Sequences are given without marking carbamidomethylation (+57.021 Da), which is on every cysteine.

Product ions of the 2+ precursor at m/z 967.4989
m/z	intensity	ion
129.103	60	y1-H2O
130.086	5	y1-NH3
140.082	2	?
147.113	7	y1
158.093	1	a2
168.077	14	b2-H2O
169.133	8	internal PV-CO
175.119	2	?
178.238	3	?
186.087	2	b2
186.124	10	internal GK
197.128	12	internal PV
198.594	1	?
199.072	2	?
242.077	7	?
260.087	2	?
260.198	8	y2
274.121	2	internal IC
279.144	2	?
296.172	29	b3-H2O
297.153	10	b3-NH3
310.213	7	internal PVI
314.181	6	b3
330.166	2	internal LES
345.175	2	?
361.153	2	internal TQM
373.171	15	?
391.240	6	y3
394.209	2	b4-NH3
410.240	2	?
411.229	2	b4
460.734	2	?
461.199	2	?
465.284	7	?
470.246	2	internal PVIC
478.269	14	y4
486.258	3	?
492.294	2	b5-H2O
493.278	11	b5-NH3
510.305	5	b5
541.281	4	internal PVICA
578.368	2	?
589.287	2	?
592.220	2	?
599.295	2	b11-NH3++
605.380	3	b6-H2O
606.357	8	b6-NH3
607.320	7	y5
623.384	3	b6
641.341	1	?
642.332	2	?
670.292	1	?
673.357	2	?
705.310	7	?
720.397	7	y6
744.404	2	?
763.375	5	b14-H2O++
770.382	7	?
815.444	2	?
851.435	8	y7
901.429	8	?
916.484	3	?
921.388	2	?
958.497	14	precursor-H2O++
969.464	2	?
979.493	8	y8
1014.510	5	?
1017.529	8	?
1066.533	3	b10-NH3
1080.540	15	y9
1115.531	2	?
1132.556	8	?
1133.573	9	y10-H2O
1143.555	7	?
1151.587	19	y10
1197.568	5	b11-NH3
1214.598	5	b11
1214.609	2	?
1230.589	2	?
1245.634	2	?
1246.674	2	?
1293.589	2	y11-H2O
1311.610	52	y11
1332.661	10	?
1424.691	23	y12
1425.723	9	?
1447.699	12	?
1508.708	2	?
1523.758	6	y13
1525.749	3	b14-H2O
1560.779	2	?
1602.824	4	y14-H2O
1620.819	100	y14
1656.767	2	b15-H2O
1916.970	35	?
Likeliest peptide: QGKPVICATQMLESMIK
Est. probability: 99%
Alternative assignments: nothing close
Mods: only the fixed ones | Elemental formula: C82H144N22O25S3 | Backbone bonds with an ion: 15 of 16 | Source protein: Pyruvate kinase (LOC113500423, A0A7E5W8P4) | Position in protein: 325-341 | Residues whose order the peaks leave open: Q1-G2

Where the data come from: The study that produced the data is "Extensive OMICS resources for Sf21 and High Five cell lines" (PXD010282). The study's record names Spodoptera frugiperda and Trichoplusia ni. Recorded for this sample: strain: High Five; material: cells; extract: tryptic peptides, high pH reversed-phase prefractionated; method: MaxQuant Andromeda peak list, HCD FTMS. The proteins were cleaved with trypsin. The software merged each recognised isotope cluster into one peak at charge 1.